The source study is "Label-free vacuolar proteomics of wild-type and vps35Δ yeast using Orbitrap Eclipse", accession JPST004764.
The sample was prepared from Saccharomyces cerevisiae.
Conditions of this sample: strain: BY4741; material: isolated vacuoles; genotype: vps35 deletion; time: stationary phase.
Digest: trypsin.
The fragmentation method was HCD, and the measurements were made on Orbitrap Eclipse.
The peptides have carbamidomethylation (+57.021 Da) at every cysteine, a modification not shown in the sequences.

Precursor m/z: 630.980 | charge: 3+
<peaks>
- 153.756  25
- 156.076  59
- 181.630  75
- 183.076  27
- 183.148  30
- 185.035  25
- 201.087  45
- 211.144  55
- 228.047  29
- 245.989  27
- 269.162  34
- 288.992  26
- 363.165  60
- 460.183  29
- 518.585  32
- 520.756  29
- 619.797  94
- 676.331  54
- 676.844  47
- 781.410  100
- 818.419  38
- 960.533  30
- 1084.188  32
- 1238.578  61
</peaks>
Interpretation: [Acetyl]-SAEPLLPTHNGSQGGEVR (90%)
Mods: acetylation on the N-terminus; Formula: C79H127N25O29; Theoretical neutral mass: 1889.9232 Da; Taxon: Saccharomyces cerevisiae; Stretches of unproven order: S1-A2, P4-L5, P7-T8, H9-R18
Labelled peaks:
781.410: y15++
619.797: y12++
1238.578: y12
676.331: y13++
201.087: b2
520.756: y10++
183.076: b2-H2O